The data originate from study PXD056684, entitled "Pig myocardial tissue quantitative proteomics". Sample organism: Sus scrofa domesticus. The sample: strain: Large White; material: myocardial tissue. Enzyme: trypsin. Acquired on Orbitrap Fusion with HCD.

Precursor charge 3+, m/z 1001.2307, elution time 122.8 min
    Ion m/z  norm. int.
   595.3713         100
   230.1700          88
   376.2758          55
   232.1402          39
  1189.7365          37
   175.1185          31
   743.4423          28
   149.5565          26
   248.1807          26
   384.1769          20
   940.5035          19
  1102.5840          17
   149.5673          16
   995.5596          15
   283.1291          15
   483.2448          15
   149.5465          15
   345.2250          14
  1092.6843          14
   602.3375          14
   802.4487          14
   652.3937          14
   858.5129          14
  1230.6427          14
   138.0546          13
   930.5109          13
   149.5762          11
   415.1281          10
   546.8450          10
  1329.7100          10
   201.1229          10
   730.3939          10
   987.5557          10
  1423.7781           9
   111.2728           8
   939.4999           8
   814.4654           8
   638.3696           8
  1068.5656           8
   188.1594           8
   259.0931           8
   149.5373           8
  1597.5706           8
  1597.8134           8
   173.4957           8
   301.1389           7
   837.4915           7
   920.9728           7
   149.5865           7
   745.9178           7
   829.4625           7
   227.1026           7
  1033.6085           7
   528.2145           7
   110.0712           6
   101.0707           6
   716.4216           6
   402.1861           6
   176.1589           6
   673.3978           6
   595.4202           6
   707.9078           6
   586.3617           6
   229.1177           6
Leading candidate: [TMT6plex]-TVTVK[Succinyl]EDQVLQQNPPK[TMT6plex]FDK[TMT6plex], probability 0.90
Mods: a TMT 6/10/11-plex tag on the N-terminus, succinylation on K5, a TMT 6/10/11-plex tag on K16 and a TMT 6/10/11-plex tag on K19; Molecular formula: C126[13C]12H224N29[15N]3O41; Mass error: -1.3 ppm; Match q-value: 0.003; Observed mass: 3000.670 Da
Assignments: 595.3713 (y6 2+); 230.1700 (whole tag); 376.2758 (y1); 1189.7365 (y6); 1102.5840 (b7); 995.5596 (precursor-NH3 3+); 1092.6843 (y5); 652.3937 (y7 2+); 858.5129 (b5); 1230.6427 (b8); 546.8450 (y5 2+); 1329.7100 (b9); 987.5557 (b6); 814.4654 (int(PPK[TMT6plex]FD)); 638.3696 (y3); 101.0707 (imm. Q); 716.4216 (y8 2+); 707.9078 (y8-NH3 2+); 586.3617 (y6-H2O 2+)